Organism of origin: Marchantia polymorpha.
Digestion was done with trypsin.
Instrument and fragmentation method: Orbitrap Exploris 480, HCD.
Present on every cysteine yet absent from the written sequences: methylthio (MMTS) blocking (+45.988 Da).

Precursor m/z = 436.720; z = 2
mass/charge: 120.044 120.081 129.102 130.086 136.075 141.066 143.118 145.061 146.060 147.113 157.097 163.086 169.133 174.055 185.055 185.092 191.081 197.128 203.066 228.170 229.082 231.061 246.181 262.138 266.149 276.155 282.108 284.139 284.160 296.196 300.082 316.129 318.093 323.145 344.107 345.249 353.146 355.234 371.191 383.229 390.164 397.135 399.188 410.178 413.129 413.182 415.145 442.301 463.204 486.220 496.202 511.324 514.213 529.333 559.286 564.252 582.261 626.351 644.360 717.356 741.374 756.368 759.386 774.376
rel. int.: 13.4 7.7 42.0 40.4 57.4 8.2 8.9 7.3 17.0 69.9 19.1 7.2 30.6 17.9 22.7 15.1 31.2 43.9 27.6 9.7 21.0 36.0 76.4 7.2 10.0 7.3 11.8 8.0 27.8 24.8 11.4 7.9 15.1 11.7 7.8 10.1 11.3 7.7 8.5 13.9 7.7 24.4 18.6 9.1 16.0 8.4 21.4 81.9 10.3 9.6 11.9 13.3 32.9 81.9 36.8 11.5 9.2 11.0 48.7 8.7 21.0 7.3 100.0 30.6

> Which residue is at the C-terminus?
Lysine, i.e. K.

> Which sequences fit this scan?
[+42.0106]-ADDSPVVK (99%)

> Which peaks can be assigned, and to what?
147.11,y1
246.18,y2
345.25,y3
442.30,y4
529.33,y5
644.36,y6
759.39,y7
229.08,b2
344.11,b3
129.10,y1-18
130.09,y1-17
228.17,y2-18
511.32,y5-18
626.35,y6-18
741.37,y7-18
371.19,y7-18^2
413.13,b4-18
157.10,internal-SP-28
169.13,internal-PV-28
185.06,internal-DS-18
185.09,internal-SP
197.13,internal-PV
203.07,internal-DS
231.06,internal-DD
266.15,internal-SPV-18
284.16,internal-SPV
296.20,internal-PVV
300.08,internal-DDS-18
318.09,internal-DDS
383.23,internal-SPVV
399.19,internal-DSPV
415.15,internal-DDSP

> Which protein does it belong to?
Uncharacterized protein (AXG93_1923s1010, A0A176VF35), residues 2 to 9; number of other genes with the same peptide: 1.

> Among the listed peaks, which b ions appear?
b2 and b3.

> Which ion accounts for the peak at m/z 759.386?
The peak at m/z 759.386 comes from y7, that is, the last 7 residues (DDSPVVK), charge 1+.